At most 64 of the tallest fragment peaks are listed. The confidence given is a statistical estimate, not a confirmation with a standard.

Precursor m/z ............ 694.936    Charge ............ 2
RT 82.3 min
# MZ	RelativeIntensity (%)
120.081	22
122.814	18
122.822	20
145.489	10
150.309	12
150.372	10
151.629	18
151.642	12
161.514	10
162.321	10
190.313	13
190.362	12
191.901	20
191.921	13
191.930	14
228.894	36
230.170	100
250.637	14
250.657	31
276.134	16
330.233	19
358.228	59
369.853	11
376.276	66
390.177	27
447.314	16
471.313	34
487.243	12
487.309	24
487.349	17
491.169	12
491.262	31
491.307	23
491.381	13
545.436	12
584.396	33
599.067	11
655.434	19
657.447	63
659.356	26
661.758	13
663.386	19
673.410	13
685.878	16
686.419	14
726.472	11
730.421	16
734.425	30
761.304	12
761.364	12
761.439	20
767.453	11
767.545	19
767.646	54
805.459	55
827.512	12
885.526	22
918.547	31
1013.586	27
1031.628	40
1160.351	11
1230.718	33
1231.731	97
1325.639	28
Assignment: (tmt)-QLLAATADK(tmt)
Confidence: good
Other candidates: nothing close
Modified residues: a TMT 6/10/11-plex tag on the N-terminus and a TMT 6/10/11-plex tag on K9 | Chemical formula: C56[13C]8H111N13[15N]2O18 | Monoisotopic mass: 1387.8441 Da | Backbone bonds with an ion: 8 of 8 | Order not shown by the fragments: none
Fragment assignments: y1 376.28 | y2 491.31 | y4 663.39 | y5 734.43 | y6 805.46 | y7 918.55 | y8 1031.63 | b1 358.23 | b2 471.31 | b3 584.40 | b4 655.43 | b5 726.47 | b6 827.51 | b8 1013.59 | a1 330.23 | p-NH3++ 686.42 | intact tag 230.17

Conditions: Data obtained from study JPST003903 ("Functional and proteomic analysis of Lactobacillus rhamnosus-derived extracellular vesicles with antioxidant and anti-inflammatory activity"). This one is from Lacticaseibacillus rhamnosus. The study compares the proteomes of naturally secreted extracellular vesicles (EVs) and artificially generated cell-derived vesicles (CDVs) from a water kefir isolate of Lactobacillus rhamnosus. The vesicle types were also compared in antioxidant and anti-inflammatory cell assays. Six samples were TMT 6-plex labelled and pooled into one LC-MS/MS run. The sample: strain: BS-Pro-8 (KCTC 15876BP); material: bacterial vesicles (extracellular vesicles and cell-derived vesicles, pooled); method: TMT 6-plex, nano-LC C18, Orbitrap Exploris 480; tmt channels: extracellular vesicles and cell-derived vesicles. Protease used: trypsin. The method of fragmentation was HCD.